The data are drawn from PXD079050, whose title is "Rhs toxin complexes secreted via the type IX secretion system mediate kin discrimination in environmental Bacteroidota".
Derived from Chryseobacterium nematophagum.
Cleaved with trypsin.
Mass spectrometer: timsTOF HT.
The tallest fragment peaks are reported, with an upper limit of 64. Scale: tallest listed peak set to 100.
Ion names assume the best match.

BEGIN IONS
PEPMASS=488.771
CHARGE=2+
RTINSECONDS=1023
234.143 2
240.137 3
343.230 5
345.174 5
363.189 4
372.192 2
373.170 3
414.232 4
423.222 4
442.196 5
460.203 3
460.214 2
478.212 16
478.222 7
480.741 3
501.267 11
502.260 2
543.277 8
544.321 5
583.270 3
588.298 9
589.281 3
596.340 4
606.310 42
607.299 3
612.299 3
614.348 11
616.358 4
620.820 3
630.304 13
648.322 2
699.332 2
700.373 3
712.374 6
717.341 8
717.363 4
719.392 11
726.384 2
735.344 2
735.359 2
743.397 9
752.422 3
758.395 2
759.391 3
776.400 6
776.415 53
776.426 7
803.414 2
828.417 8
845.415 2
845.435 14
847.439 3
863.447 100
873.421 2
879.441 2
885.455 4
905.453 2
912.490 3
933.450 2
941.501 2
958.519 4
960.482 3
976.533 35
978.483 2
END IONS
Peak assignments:
234.14,y2+ +SK
363.19,y3+ +E
478.21,y4+ +D
606.31,y5+ +K
719.39,y6+ +I
776.42,y7+ +G
863.45,y8+ +S
614.35,b6+
743.40,b7+ +E
345.17,y3-H2O+
460.20,y4-H2O+
588.30,y5-H2O+
589.28,y5-NH3+
758.40,y7-H2O+
759.39,y7-NH3+
845.44,y8-H2O+
423.22,y8-H2O++
240.14,b3-H2O+
596.34,b6-H2O+
976.53,prec+
373.17,internal KDE
414.23,internal GIKD
Peptide matches:
1) LSGIKDESK (secure)
Matched intensity: 66% | Cleavages seen: 7 of 8 | Order not fixed by the main ion series: S8-K9